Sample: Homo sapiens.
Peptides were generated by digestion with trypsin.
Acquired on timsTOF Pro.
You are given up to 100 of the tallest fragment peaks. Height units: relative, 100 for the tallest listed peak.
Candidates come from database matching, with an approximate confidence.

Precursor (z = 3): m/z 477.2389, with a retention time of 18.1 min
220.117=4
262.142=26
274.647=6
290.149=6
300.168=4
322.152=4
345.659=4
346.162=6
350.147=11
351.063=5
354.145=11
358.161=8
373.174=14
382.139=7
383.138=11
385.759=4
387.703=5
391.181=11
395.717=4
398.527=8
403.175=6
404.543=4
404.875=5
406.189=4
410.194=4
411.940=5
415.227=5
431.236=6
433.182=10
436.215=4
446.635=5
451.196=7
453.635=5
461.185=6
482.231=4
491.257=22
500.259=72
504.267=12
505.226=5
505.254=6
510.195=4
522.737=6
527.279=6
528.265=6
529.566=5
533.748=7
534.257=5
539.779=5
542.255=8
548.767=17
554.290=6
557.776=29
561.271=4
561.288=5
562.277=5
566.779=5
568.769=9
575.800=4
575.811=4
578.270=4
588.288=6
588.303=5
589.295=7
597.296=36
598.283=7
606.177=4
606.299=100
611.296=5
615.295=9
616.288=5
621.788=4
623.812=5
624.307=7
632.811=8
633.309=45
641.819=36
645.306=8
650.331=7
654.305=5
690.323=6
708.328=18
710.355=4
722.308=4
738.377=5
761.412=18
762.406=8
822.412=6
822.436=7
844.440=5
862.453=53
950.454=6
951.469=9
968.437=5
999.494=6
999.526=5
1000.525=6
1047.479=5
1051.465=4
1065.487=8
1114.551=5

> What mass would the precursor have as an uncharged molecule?
1428.695 Da, obtained as 3 × (m/z − 1.00728).

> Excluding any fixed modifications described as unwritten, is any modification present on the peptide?
Affirmative: deamidation on N4.

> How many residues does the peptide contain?
12 residues long.

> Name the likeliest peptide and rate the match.
FAPN[Deamidated]HTKELEDK
Assignment confidence: 0.99

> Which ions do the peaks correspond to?
  262.142 y(2)
  391.181 y(3)
  504.267 y(4)
  633.309 y(5)
  761.412 y(6)
  862.453 y(7)
  999.526 y(8)
  500.259 y(8)^2
  1114.551 y(9)
  557.776 y(9)^2
  606.299 y(10)^2
  641.819 y(11)^2
  373.174 y(3)-H2O
  615.295 y(5)-H2O
  616.288 y(5)-NH3
  844.440 y(7)-H2O
  491.257 y(8)-H2O^2
  548.767 y(9)-H2O^2
  597.296 y(10)-H2O^2
  632.811 y(11)-H2O^2
  350.147 PN[Deamidated]H internal
  358.161 LED internal
  451.196 PN[Deamidated]HT internal
  708.328 PN[Deamidated]HTKE internal
  1000.525 y(8) M+1